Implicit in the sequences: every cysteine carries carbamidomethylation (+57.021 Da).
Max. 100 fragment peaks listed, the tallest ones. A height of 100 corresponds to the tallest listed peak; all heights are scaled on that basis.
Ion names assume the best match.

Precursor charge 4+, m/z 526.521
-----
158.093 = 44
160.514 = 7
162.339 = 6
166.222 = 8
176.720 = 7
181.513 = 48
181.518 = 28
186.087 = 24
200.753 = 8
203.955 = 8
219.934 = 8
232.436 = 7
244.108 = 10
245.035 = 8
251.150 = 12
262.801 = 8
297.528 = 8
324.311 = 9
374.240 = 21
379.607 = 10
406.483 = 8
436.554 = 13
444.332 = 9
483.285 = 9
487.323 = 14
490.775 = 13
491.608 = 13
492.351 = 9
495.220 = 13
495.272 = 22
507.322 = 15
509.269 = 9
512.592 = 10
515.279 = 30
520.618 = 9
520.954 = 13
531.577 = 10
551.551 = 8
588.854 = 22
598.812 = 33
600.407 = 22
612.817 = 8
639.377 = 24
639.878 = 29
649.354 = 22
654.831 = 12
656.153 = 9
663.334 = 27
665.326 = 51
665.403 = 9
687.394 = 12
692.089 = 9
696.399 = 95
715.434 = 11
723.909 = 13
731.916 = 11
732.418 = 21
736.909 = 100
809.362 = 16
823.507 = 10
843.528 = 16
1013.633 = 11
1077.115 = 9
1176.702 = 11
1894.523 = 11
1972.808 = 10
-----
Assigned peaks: y5 = 649.35, y8^2 +FAL = 490.78, y10^2 +SE = 598.81, y11^2 +E = 663.33, b2 +HL = 251.15, b4 +ED = 495.22, b6 +LG = 665.33, y1-NH3 = 158.09, y4-NH3 = 495.27
Possible peptides:
  HLEDLGLESEFALHSHIR	0.90
Modified residues: none
Elemental formula: C93H143N27O29
Matched intensity: 21%
From protein: Elongation factor 3 (CHLRE_04g222700v5, A8ISZ1)
Position in protein: 891-908
Taxon: Chlamydomonas reinhardtii
Measured neutral mass: 2102.055 Da
Order not shown by the fragments: H1-L2, E3-D4, L5-G6, S9-E10, F11-L13, H14-R18

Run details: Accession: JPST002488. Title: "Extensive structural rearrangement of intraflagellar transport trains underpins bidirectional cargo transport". The sample was prepared from Chlamydomonas reinhardtii. Sample conditions: strain: CC-4422 (dhc1b-3, mt+); genotype: dhc1b-3 temperature-sensitive dynein-2 heavy chain mutant; material: cilia; treatment: 34 °C for 10 hours, in situ DSSO cross-linking; medium: Tris-acetate-phosphate (TAP); extract: DSSO cross-linked peptides, size exclusion chromatography fraction; fraction: SEC B2. Digestion: trypsin. Instrument for these spectra: Orbitrap Eclipse.